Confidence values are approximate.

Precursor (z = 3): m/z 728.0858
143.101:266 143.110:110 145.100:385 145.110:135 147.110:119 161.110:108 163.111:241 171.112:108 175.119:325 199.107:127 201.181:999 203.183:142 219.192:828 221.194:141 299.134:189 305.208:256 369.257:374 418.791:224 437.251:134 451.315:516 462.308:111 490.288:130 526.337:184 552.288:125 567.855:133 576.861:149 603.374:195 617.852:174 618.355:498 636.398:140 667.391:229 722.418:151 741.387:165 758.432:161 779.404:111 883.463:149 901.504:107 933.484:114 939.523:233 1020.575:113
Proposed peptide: [iTRAQ8plex]-K[iTRAQ8plex]VSQTFTDSEK[iTRAQ8plex] (near certain, 99%)
Mods: an iTRAQ 8-plex tag on the N-terminus, an iTRAQ 8-plex tag on K1 and an iTRAQ 8-plex tag on K11
Formula: C75[13C]21H160N23[15N]3O30
Monoisotopic mass: 2181.2409 Da
Precursor mass error: -2.5 ppm
Share of listed intensity explained: 24%
Cleavages seen: 8 of 10
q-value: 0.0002
Precursor neutral mass: 2181.236 Da
Identified fragments: b1++ 369.257 | b2++ 418.791 | y1 451.315 | b3++ 462.308 | b4++ 526.337 | b5-H2O++ 567.855 | b5++ 576.861 | y3 667.391 | b8++ 758.432 | y5 883.463

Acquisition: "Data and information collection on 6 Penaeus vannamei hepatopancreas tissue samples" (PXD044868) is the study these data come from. Sample from Penaeus vannamei. Sample details: material: hepatopancreas; treatment: white spot syndrome virus infection; time: 12 h post infection. The protein sample was treated with trypsin for digestion. Acquisition was done on Q Exactive HF.